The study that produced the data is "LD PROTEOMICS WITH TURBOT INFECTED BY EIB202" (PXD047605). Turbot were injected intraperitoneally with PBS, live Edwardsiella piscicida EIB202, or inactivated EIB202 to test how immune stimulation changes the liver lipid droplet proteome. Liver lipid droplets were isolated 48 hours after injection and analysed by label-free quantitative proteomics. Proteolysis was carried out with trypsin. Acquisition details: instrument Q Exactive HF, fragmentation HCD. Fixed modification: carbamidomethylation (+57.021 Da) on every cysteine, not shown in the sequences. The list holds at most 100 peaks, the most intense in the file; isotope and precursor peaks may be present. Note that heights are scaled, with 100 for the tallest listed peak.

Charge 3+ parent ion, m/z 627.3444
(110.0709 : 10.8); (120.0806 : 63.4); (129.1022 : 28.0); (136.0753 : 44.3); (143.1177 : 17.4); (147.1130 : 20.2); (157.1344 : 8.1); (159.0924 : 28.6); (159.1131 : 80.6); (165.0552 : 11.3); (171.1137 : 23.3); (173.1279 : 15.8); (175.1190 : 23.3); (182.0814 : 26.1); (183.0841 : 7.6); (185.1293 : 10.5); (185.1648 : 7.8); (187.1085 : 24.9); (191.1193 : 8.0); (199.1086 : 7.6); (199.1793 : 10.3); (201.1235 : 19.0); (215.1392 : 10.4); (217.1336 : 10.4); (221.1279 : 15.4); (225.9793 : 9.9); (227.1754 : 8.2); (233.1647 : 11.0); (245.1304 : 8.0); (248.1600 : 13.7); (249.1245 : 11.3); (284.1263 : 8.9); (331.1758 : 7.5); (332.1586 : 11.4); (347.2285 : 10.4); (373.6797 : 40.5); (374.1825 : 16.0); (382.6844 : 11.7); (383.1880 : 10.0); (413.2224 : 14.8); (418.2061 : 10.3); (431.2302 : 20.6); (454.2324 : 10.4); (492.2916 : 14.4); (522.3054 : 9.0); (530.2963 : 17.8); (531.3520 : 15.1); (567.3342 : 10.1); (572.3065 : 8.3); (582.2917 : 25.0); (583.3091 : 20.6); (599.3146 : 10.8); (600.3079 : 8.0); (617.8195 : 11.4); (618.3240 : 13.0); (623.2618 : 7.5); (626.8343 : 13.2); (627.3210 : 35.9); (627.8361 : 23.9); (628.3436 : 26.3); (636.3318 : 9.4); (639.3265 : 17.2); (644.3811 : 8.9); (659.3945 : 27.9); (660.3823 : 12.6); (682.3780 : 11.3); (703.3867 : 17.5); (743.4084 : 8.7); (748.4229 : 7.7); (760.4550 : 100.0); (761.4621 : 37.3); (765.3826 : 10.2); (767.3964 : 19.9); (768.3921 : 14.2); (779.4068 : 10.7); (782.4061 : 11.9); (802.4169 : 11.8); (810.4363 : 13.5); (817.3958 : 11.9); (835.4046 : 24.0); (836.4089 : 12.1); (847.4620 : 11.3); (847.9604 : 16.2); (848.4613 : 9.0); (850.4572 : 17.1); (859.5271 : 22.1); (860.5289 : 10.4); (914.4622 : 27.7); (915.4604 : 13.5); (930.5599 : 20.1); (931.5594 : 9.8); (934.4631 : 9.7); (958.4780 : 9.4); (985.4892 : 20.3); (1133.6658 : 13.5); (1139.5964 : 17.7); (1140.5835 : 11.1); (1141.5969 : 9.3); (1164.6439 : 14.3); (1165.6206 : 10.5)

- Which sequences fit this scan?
  SVPFSVVSM(+15.99)AVTQALVTK [0.98]

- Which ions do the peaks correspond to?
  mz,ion
120.0806,imm F
129.1022,y1-H2O
147.1130,y1
159.1131,a2
187.1085,b2
248.1600,y2
332.1586,PFS internal
347.2285,y3
413.2224,b4-H2O
431.2302,b4
530.2963,y10-H2O++
531.3520,y5
599.3146,b6-H2O
760.4550,y7
761.4621,y7 13C
847.4620,y16++
847.9604,y16++ 13C
848.4613,y16++ 13C2
859.5271,y8
860.5289,y8 13C
930.5599,y9
931.5594,y9 13C
1164.6439,y11

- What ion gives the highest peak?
  For m/z 760.4550, the assignment is y7: the last 7 residues (TQALVTK), charge 1+.